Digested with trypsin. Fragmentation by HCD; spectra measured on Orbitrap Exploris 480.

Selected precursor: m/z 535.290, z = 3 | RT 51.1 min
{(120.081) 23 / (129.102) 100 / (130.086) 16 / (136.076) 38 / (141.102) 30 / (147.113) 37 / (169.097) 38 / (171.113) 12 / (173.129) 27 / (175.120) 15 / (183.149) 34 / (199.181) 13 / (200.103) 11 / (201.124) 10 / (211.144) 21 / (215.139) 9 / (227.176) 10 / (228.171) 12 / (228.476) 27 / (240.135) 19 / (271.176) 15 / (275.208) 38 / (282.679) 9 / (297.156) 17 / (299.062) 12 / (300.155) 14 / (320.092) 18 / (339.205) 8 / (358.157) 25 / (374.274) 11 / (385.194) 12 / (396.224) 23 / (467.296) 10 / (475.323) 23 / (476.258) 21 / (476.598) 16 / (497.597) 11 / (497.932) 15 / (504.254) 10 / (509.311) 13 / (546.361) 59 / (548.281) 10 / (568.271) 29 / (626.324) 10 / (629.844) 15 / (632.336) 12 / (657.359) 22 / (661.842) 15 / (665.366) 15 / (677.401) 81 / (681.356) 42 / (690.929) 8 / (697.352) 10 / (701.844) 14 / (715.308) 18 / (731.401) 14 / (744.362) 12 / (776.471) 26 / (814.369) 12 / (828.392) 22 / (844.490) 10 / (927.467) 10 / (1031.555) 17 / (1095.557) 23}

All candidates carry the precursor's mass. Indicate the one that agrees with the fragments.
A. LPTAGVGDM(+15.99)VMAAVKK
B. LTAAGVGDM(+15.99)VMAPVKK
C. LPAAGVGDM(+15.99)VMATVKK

Answer: C
In terms of matched b and y ions, the counts are 5 for A, 4 for B and 17 for C.

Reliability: 99%
Fragment annotation: {"y1-H2O": 129.102, "y1-NH3": 130.086, "y1": 147.113, "a2": 183.149, "int. AAG": 200.103, "b2": 211.144, "int. PAA": 240.135, "y2": 275.208, "int. PAAG": 297.156, "int. GDM(+15.99)": 320.092, "y6^2": 339.205, "y3": 374.274, "int. PAAGV": 396.224, "y4": 475.323, "y15^3": 497.597, "y15^3+i": 497.932, "b6": 509.311, "y5": 546.361, "y10^2": 548.281, "y12^2": 626.324, "y13-CH4SO^2": 629.844, "y13^2": 661.842, "y6": 677.401, "b8": 681.356, "y7": 776.471, "b9": 828.392, "b10": 927.467, "y10-CH4SO": 1031.555, "y10": 1095.557}